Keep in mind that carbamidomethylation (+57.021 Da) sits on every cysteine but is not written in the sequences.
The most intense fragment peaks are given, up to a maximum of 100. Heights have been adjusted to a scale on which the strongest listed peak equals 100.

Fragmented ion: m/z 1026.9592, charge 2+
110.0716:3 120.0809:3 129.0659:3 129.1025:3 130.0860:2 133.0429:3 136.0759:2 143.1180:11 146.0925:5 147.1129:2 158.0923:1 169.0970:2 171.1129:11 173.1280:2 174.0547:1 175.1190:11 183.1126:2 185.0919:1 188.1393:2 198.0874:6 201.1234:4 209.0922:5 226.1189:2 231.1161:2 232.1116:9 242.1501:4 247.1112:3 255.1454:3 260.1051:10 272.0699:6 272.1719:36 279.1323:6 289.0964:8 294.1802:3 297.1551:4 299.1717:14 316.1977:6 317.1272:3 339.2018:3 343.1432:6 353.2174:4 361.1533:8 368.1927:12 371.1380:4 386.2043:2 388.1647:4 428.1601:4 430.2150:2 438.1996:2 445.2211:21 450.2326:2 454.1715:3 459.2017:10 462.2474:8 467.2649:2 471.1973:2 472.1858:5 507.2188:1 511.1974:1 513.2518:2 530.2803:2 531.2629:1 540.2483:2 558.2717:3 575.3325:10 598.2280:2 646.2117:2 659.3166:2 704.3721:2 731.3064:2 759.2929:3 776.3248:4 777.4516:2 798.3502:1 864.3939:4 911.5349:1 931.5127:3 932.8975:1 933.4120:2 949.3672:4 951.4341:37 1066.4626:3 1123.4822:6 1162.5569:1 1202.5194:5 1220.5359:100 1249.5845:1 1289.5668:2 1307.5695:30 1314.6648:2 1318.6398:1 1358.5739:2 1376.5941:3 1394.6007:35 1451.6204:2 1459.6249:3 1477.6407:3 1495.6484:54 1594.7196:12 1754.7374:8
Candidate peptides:
#1 GLQCVTSSPGDSCELW[Trp->Kynurenin]PR, 90%
Mods: oxidation to kynurenine on W16; Chemical formula: C84H133N25O31S2; Calculated mass: 2051.9041 Da; Mass error: -0.1 ppm; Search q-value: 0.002; Protein's organism: Spodoptera frugiperda; Precursor neutral mass: 2051.904 Da; Order taken from the database: G1-L2, S12-C13
Ion assignments:
* 1220.54 = y10
* 1495.65 = y13
* 951.43 = y7
* 272.17 = y2
* 1394.60 = y12
* 1307.57 = y11
* 445.22 = y3-NH3
* 299.17 = b3
* 1594.72 = y14
* 175.12 = y1
* 143.12 = a2
* 171.11 = b2
* 459.20 = b4
* 260.11 = int. CV
* 575.33 = y4
* 232.11 = int. CV-CO
* 289.10 = int. QC
* 1754.74 = y15
* 462.25 = y3
* 361.15 = int. CVT
* 343.14 = int. CVT-H2O
* 1123.48 = y9
* 1202.52 = y10-H2O
* 201.12 = int. VT
* 242.15 = int. LQ
* 388.16 = int. QCV
* 133.04 = immonium C(cam)
* 558.27 = b5
* 1477.64 = y13-H2O
* 1066.46 = y8
* 255.15 = y2-NH3
* 1376.59 = y12-H2O
* 646.21 = int. PGDSCE
* 704.37 = y5
* 659.32 = b6
* 1289.57 = y11-H2O
* 173.13 = int. VT-CO
* 183.11 = int. VT-H2O
* 932.90 = y16-H2O 2+
* 158.09 = y1-NH3
* 185.09 = int. SP

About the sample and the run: The study's record names Spodoptera frugiperda and Trichoplusia ni. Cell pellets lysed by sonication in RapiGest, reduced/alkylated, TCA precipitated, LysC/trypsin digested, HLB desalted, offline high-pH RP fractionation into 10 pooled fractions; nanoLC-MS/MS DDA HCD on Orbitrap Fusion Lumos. Sample details: strain: Sf21; material: cells; extract: tryptic peptides, high pH reversed-phase prefractionated; method: MaxQuant Andromeda peak list, HCD FTMS. Enzymatic digestion was performed using trypsin. Peaks come from MaxQuant's processed lists, in which most multiply charged fragments are given as 1+.